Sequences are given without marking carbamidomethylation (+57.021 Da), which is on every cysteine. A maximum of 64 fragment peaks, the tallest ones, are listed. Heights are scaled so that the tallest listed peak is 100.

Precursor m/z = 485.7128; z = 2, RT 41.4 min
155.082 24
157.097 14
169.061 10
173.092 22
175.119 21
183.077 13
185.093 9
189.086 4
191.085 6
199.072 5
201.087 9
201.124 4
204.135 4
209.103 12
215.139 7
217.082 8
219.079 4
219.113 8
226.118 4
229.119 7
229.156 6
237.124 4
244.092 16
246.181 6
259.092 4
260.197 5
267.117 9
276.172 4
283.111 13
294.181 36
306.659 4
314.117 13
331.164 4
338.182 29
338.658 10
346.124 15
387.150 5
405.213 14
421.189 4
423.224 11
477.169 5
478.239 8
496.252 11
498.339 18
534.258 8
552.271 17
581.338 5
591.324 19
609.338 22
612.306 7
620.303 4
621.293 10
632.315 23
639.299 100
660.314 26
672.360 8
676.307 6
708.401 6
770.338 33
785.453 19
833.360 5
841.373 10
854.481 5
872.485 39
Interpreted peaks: 294.181 (y2 +FK); 423.224 (y3 +E); 552.271 (y4 +E); 639.299 (y5 +S); 770.338 (y6 +M); 841.373 (y7 +A); 421.189 (y7++); 201.087 (b2 +EA); 276.172 (y2-H2O); 405.213 (y3-H2O); 534.258 (y4-H2O); 621.293 (y5-H2O); 183.077 (b2-H2O); 314.117 (b3-H2O); 173.092 (a2); 346.124 (int SEE)
Suggested sequence: EAMSEEFK
Probability: 99%
Formula: C41H63N9O16S; Calculated mass: 969.4113 Da; Error: -0.3 ppm; Cleavages seen: 6 of 7; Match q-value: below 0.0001; From protein: Serine hydroxymethyltransferase (glyA, O66776); Organism: Aquifex aeolicus; Measured neutral mass: 969.411 Da

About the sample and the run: The sample is from Aquifex aeolicus. Sample details: strain: VF5; material: cells; medium: SME mineral medium with thiosulfate under H2/CO2; time: late exponential phase; extract: total protein extract (5% SDS), S-Trap digestion. Proteolytic enzyme: trypsin. Acquired on Q Exactive with HCD.